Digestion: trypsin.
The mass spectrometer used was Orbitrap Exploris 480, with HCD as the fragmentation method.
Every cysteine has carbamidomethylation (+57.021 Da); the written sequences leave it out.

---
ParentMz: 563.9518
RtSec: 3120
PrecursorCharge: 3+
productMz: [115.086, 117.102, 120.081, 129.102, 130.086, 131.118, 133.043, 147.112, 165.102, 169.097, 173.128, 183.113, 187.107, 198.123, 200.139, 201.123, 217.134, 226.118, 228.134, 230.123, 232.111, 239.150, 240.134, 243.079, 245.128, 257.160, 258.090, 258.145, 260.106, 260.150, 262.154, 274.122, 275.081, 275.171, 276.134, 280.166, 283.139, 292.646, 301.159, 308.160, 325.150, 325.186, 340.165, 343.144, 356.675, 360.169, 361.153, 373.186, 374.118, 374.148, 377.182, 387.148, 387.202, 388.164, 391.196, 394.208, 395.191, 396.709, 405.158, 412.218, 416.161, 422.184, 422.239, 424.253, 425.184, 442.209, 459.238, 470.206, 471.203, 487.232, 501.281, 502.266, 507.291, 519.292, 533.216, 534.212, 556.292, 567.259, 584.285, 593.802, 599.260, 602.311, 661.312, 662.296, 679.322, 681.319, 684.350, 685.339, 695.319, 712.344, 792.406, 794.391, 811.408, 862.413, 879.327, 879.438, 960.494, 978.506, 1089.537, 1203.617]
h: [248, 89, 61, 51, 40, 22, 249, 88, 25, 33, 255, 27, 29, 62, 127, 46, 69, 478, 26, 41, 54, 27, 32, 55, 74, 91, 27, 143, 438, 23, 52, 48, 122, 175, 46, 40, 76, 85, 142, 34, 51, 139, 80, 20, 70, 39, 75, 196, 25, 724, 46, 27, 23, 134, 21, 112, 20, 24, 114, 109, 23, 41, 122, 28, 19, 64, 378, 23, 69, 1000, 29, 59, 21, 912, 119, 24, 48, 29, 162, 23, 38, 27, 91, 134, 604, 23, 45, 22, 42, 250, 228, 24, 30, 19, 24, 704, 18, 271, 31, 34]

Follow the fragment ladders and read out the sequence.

The precursor's neutral mass is 1688.834 Da, given m/z 563.9518 and charge 3+.

From the C-terminus, the y series, with water plus one proton (19.018) as its origin:
y1 147.112: +128.094 = K
y2 275.171: +128.059 = Q
y3 422.239: +147.068 = F
y4 519.292: +97.053 = P
y5 679.322: +160.030 = C(+57.02)
y6 792.406: +113.084 = L/I
y7 879.438: +87.032 = S
y8 978.506: +99.068 = V
y10 1203.617: +225.111 = possibly P + Q (order not shown)
Subtract the last y ion from the whole peptide (MH+): 486.22 = a stretch that the mass alone does not identify

b fragments, read from the N-terminus, starting with one proton (1.007):
b2 260.106: +259.099 = possibly C(+57.02) + V, or M + Q (order not shown)
b3 374.148: +114.042 = N
b4 487.232: +113.084 = L/I
b5 584.285: +97.053 = P
b6 712.344: +128.059 = Q
b7 811.408: +99.064 = V

The steps fix (259.099 Da)NLPQVSLCPFQK, where a mass stands for residues that they leave open. L stands for leucine or isoleucine, which have the same mass.

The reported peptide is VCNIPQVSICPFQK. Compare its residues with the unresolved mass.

Gap 259.099 -> VC[Carbamidomethyl] (259.099)
Its calculated mass is 1688.838 Da, and the precursor gives 1688.834.

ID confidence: 0.99
Fragment ions:
147.112,y1 +K
275.171,y2 +Q
422.239,y3 +F
519.292,y4 +P
260.150,y4++
679.322,y5 +C
340.165,y5++
792.406,y6 +I
396.709,y6++
879.438,y7 +S
978.506,y8 +V
1203.617,y10 +PQ
602.311,y10++
260.106,b2 +VC
374.148,b3 +N
487.232,b4 +I
584.285,b5 +P
712.344,b6 +Q
811.408,b7 +V
129.102,y1-H2O
130.086,y1-NH3
257.160,y2-H2O
258.145,y2-NH3
501.281,y4-H2O
502.266,y4-NH3
662.296,y5-NH3
862.413,y7-NH3
960.494,y8-H2O
1089.537,y9-NH3
593.802,y10-NH3++
470.206,b4-NH3
567.259,b5-NH3
695.319,b6-NH3
794.391,b7-NH3
232.111,a2
459.238,a4
556.292,a5
684.350,a6
169.097,internal-VS-H2O
173.128,internal-SI-CO
183.113,internal-SI-H2O
187.107,internal-VS
198.123,internal-PQ-CO
200.139,internal-NI-CO
201.123,internal-SI
217.134,internal-PF-CO
226.118,internal-PQ
228.134,internal-NI
245.128,internal-PF
258.090,internal-CP
274.122,internal-IC
275.081,internal-CN
276.134,internal-FQ
325.186,internal-NIP
343.144,internal-SIC-H2O
361.153,internal-SIC
373.186,internal-PFQ
388.164,internal-CNI
405.158,internal-CPF
412.218,internal-PQVS
533.216,internal-CPFQ
120.081,immonium F
133.043,immonium C(cam)